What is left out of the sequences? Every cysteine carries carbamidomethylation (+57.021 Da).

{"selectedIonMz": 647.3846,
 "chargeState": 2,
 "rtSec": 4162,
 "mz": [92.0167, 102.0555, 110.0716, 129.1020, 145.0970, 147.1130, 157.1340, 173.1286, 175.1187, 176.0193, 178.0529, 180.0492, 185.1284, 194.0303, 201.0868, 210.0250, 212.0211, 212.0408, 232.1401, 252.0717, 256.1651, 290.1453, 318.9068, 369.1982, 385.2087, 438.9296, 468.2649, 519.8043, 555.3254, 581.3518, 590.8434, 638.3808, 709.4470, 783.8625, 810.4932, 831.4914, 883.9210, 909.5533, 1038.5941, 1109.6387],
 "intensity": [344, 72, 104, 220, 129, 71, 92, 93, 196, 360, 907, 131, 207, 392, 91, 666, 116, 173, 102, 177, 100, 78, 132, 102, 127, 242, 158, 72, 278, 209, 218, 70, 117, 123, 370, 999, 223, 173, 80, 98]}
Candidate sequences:
* LAAEVTKLVHGR (almost certain, 99%)
Modifications: none; Formula: C57H100N18O16; Error: -1.4 ppm; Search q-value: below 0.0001; Protein match: Tyrosine--tRNA ligase, mitochondrial (YARS2, Q9Y2Z4); Position in protein: 349-360; Neutral mass: 1292.755 Da
Fragment matches:
| m/z | ion |
|---|---|
| 102.06 | imm E |
| 110.07 | imm H |
| 157.13 | a2 |
| 175.12 | y1 |
| 185.13 | b2 |
| 232.14 | y2 |
| 256.17 | b3 |
| 369.20 | y3 |
| 385.21 | b4 |
| 468.26 | y4 |
| 519.80 | y9^2 |
| 555.33 | y10^2 |
| 581.35 | y5 |
| 590.84 | y11^2 |
| 638.38 | precursor-H2O^2 |
| 709.45 | y6 |
| 810.49 | y7 |
| 909.55 | y8 |
| 1038.59 | y9 |
| 1109.64 | y10 |

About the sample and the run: The study covers Homo sapiens and Mus musculus. The proteins underwent trypsin digestion. Measurements were performed with Q Exactive as the instrument.